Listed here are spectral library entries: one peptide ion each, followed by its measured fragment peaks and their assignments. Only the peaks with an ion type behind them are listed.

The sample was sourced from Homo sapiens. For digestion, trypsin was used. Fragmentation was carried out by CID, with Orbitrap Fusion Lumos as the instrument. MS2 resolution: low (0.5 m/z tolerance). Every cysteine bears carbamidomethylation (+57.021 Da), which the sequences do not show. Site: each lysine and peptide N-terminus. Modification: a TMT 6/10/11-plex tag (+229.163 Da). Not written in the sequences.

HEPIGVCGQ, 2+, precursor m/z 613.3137
(204.1,28) [y2]
(346.1,96) [y3-H2O]
(364.2,451) [y3]
(365.2,19) [y3 iso1]
(367.2,99) [b1]
(431.8,145) [b6^2+]
(446.2,52) [y4-NH3]
(463.2,33) [y4]
(496.3,398) [b2]
(503.3,41) [y5-NH3]
(511.7,390) [b7^2+]
(520.3,157) [y5]
(540.2,251) [b8^2+]
(604.5,310) [precursor-H2O^2+]
(706.4,432) [b4]
(707.5,45) [b4 iso1]
(730.4,347) [y7]
(731.5,47) [y7 iso1]
(763.4,121) [b5]
(834.6,51) [a6]
(859.5,38) [y8]
(862.6,999) [b6]
(1022.7,137) [b7]
(1051.5,21) [a8]
(1079.7,112) [b8]
Confidence in the match: near certain, 99%